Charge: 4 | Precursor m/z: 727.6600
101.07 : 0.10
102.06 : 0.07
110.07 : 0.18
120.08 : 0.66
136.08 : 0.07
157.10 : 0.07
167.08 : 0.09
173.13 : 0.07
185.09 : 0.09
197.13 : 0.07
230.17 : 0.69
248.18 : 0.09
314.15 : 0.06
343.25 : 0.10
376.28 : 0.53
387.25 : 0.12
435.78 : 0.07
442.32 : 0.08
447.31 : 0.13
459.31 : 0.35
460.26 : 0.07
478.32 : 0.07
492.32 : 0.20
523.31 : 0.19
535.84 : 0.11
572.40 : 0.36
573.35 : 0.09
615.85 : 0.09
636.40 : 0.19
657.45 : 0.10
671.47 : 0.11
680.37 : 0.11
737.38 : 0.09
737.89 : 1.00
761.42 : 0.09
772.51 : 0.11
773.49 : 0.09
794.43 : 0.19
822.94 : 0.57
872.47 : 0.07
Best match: [TMT6plex]-K[TMT6plex]GEPISC[Carbamidomethyl]EDLGVSGALTVLM[Oxidation]K[TMT6plex] (confidence 0.99)
Chemical formula: C118[13C]12H222N27[15N]3O39S2
Theoretical neutral mass: 2906.6066 Da
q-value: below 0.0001
Measured neutral mass: 2906.611 Da
Order not shown by the fragments: K1-E3, S13-V18
Ion assignments:
376.28  y1
523.31  y2
636.40  y3
773.49  b3
387.25  b3++
435.78  b4++
492.32  b5++
535.84  b6++
615.85  b7++
680.37  b8++
737.89  b9++
794.43  b10++
822.94  b11++
872.47  b12++
459.31  y2-CH4SO
572.40  y3-CH4SO
671.47  y4-CH4SO
772.51  y5-CH4SO
157.10  internal-GV
102.06  immonium E
230.17  whole tag

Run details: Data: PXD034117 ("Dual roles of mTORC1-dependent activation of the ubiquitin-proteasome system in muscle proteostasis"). Sample origin: Mus musculus. Experimental condition: material: skeletal muscle. The digest was prepared with trypsin. Which instrument? Q Exactive HF.